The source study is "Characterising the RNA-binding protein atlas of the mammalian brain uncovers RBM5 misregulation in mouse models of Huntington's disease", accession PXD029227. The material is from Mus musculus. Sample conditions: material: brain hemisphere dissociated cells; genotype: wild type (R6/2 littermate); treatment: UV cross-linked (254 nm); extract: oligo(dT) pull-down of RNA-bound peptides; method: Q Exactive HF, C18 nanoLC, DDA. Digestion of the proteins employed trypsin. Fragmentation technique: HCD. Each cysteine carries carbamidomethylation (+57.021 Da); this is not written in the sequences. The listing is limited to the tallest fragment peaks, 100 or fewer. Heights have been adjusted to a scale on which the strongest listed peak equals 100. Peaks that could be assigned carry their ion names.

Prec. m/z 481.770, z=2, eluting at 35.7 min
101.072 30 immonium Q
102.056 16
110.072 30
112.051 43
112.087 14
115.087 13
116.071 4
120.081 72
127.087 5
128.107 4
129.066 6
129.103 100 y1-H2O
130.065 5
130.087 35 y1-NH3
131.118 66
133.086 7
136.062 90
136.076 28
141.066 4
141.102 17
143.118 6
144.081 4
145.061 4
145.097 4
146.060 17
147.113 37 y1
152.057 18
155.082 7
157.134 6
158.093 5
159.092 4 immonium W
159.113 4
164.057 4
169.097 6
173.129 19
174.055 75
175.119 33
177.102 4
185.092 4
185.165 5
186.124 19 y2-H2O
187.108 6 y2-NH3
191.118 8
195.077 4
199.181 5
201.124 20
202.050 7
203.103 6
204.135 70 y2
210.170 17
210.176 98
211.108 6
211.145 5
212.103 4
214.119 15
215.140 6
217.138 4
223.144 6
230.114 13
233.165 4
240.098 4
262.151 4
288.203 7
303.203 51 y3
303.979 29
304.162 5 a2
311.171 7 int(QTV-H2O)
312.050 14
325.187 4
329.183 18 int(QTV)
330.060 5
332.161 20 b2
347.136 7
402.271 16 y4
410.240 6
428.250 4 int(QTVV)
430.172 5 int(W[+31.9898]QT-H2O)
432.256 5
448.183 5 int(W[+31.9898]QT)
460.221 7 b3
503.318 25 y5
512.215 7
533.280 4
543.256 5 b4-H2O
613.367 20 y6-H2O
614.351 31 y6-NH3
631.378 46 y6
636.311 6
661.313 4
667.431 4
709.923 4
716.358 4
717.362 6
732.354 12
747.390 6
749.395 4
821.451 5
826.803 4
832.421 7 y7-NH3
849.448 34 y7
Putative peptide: LW[+31.9898]QTVVGK
Match probability: 0.90
Runners-up: none found
Mods: dioxidation on W2
Cleavages seen: 7 of 7
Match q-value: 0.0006
Neutral mass: 961.525 Da
Order not fixed by the main ion series: none